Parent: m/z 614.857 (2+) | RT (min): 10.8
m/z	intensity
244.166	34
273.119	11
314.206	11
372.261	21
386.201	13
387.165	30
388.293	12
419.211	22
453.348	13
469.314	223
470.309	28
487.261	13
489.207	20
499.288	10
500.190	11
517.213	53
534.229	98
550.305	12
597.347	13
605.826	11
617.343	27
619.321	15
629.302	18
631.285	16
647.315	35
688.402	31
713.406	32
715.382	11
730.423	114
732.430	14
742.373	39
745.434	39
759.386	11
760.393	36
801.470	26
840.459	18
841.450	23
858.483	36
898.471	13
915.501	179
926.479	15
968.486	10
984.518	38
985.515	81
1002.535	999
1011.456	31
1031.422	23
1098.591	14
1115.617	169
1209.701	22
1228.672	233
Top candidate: IISGQNFPKPK
Estimated confidence: firm, 99%
Molecular formula: C57H93N15O15 | Calculated monoisotopic mass: 1227.6976 Da | Explained intensity: 68% | Backbone bonds with an ion: 8 of 10 | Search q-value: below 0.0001 | Order not fixed by the main ion series: N6-F7, P10-K11
Peak assignments:
244.166	34	y_2
273.119	11	int SGQ
314.206	11	b_3
372.261	21	y_3
386.201	13	int ISGQ
387.165	30	unassigned
388.293	12	unassigned
419.211	22	unassigned
453.348	13	unassigned
469.314	223	y_4
470.309	28	unassigned
487.261	13	unassigned
489.207	20	unassigned
499.288	10	b_5
500.190	11	unassigned
517.213	53	unassigned
534.229	98	unassigned
550.305	12	unassigned
597.347	13	unassigned
605.826	11	unassigned
617.343	27	unassigned
619.321	15	unassigned
629.302	18	unassigned
631.285	16	unassigned
647.315	35	unassigned
688.402	31	unassigned
713.406	32	y_6-NH3
715.382	11	unassigned
730.423	114	y_6
732.430	14	unassigned
742.373	39	unassigned
745.434	39	unassigned
759.386	11	unassigned
760.393	36	b_7
801.470	26	unassigned
840.459	18	unassigned
841.450	23	y_7-NH3
858.483	36	y_7
898.471	13	y_8-NH3
915.501	179	y_8
926.479	15	unassigned
968.486	10	unassigned
984.518	38	y_9-H2O
985.515	81	y_9-NH3
1002.535	999	y_9
1011.456	31	unassigned
1031.422	23	unassigned
1098.591	14	y_10-NH3
1115.617	169	y_10
1209.701	22	unassigned
1228.672	233	unassigned

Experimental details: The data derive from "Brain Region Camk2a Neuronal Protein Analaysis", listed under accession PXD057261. The sample under study is from Mus musculus. The sample: extract: BONCAT-labelled protein enrichment (DBCO beads). Proteins were subjected to digestion with trypsin. Spectra were acquired on timsTOF Pro.